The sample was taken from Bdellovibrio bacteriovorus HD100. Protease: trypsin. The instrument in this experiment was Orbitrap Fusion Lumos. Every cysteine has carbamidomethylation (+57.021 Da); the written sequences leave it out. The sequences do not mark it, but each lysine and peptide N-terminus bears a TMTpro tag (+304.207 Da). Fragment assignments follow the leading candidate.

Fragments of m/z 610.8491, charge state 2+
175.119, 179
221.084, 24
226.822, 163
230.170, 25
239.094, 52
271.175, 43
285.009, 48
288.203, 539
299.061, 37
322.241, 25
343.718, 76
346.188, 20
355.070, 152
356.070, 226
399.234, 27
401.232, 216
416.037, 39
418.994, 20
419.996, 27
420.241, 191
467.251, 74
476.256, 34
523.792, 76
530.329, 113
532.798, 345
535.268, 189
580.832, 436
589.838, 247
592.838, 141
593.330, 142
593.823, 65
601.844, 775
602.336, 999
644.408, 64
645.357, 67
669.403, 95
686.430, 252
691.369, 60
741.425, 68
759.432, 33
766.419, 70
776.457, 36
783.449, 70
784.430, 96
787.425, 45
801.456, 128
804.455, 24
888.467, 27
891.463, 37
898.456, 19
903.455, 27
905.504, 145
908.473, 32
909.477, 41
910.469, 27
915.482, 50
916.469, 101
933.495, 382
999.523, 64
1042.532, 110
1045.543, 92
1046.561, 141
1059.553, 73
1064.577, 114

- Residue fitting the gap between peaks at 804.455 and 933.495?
  Taking the difference yields 129.040, in agreement with glutamate (E), residue mass 129.043.

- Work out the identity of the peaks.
  175.119 y1; 271.175 y2-17; 288.203 y2; 343.718 y5^2; 399.234 y3-18; 401.232 y6^2; 420.241 b1; 467.251 b5^2; 523.792 b6^2; 530.329 y4; 535.268 b2; 601.844 parent-18^2; 602.336 parent-17^2; 669.403 y5-17; 686.430 y5; 691.369 b3; 776.457 a4; 783.449 y6-18; 784.430 y6-17; 787.425 b4-17; 801.456 y6; 804.455 b4; 905.504 a5; 915.482 b5-18; 916.469 b5-17; 933.495 b5

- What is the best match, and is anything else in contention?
  DDRIEIR
Assignment confidence: 99%

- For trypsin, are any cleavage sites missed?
  1 found, after R3.

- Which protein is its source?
  DNA-binding protein HU (Bd0711, Q6MPX7), residues 39 to 45.

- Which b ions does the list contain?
  b1, b2, b3, b4, b5 and b6.

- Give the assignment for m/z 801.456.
  m/z 801.456, ion y6, the last 6 residues (DRIEIR), charge 1+.